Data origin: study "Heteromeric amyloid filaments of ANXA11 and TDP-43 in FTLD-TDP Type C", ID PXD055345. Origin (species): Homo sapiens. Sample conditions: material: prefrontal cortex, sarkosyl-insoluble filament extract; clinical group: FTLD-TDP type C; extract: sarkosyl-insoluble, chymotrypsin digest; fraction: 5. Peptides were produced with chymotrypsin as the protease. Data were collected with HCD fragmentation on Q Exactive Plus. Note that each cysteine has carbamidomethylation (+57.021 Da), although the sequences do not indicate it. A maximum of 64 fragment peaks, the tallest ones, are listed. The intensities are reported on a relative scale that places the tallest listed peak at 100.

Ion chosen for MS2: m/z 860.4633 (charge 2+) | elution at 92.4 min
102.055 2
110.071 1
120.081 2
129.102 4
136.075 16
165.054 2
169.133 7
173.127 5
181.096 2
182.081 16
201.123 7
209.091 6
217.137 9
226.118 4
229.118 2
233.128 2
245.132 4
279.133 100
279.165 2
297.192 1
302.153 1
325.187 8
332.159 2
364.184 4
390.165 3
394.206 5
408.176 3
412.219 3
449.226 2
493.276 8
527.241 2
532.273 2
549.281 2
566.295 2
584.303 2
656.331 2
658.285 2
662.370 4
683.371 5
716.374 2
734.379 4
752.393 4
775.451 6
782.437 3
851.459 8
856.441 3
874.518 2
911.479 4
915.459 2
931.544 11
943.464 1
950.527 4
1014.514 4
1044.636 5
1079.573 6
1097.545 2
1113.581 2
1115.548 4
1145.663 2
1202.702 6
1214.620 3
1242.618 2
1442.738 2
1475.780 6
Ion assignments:
mz,ion
931.544,y9
217.137,a2
851.459,parent-H2O(2+)
775.451,y7
1202.702,y12
1475.780,y15
1044.636,y10
662.370,y6
129.102,y1-H2O
245.132,b2
1145.663,y11
1442.738,b15-H2O
658.285,b7-H2O
102.055,E immonium
874.518,y8
302.153,b3
Proposed peptide: IMGSEGTLGVITEATIK, confident, 99%
Modified residues: none
Calculated mass: 1718.9124 Da
Explained intensity: 21%
Bonds covered: 9 of 16
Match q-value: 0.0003
Protein match: Alkyldihydroxyacetonephosphate synthase, peroxisomal (AGPS, O00116)
Position in protein: 364-380
Species: Homo sapiens
Termini: one end was not made by the enzyme